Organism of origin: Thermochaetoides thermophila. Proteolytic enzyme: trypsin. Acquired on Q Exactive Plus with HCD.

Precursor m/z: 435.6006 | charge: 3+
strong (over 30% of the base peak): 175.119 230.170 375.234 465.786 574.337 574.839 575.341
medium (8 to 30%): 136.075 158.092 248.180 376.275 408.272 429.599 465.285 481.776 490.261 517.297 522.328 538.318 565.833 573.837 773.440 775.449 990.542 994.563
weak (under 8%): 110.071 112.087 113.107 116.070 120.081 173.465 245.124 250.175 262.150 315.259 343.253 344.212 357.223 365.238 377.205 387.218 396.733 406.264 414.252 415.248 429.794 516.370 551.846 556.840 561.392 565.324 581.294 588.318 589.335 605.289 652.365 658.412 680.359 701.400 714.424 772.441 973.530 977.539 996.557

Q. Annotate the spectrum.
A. 112.087 immonium R-17, 158.092 y1-17, 175.119 y1, 230.170 tag ion, 245.124 y2-17, 262.150 y2, 315.259 a1, 343.253 b1, 357.223 y3-18, 375.234 y3, 408.272 b3^2+, 429.599 parent-18^3+, 465.786 b4^2+, 481.776 y6^2+, 490.261 y4, 522.328 b5^2+, 556.840 b6-18^2+, 588.318 int. K[+229.1629]DD, 605.289 y5, 701.400 int. K[+229.1629]DDI

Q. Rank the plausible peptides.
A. {"[+229.1629]-IK[+229.1629]DDISR": "very high, 99%"}

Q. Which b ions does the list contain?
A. b1, b3, b4 and b5.

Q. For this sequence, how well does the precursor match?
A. The calculated m/z is 435.6028, so the error is -5.0 ppm.

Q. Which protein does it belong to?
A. Uncharacterized protein (CTHT_0057800, G0SCM9, Chaetomium thermophilum), residues 1062 to 1068.